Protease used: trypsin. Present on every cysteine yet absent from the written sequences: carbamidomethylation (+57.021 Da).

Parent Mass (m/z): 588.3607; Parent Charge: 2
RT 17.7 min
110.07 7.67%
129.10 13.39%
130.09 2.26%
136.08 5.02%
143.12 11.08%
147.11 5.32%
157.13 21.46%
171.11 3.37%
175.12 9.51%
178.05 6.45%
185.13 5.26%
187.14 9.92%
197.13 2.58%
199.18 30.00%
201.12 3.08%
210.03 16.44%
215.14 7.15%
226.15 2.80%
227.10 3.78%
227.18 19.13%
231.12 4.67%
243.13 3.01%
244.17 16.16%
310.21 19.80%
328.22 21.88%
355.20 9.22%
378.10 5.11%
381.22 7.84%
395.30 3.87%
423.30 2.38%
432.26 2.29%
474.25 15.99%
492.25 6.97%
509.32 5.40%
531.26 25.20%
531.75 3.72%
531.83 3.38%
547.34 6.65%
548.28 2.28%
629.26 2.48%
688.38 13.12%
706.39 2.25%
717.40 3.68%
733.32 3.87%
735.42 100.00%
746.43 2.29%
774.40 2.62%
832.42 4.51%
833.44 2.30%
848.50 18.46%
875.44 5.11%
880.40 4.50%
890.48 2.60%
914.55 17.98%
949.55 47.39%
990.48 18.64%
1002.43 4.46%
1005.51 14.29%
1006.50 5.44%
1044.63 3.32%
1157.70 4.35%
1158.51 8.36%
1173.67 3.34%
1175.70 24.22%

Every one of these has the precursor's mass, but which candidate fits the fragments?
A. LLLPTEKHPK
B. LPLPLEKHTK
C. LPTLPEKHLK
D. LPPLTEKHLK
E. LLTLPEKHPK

Candidate E: LLTLPEKHPK. Matched b and y ions by option: 6 for A, 1 for B, 1 for C, 1 for D and 9 for E.

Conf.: confident, 99%
Peak identities: 110.07 -> imm. H, 129.10 -> y1-H2O+, 130.09 -> y1-NH3+, 147.11 -> y1+, 187.14 -> internal LT-CO, 197.13 -> internal LT-H2O, 199.18 -> a2+, 215.14 -> internal LT, 226.15 -> y2-H2O+, 227.10 -> internal PE, 227.18 -> b2+, 244.17 -> y2+, 310.21 -> b3-H2O+, 328.22 -> b3+, 355.20 -> internal PEK, 381.22 -> y3+, 423.30 -> b4-H2O+, 492.25 -> internal PEKH, 509.32 -> y4+, 717.40 -> y6-H2O+, 735.42 -> y6+, 848.50 -> y7+, 914.55 -> b8-H2O+, 949.55 -> y8+, 1044.63 -> y9-H2O+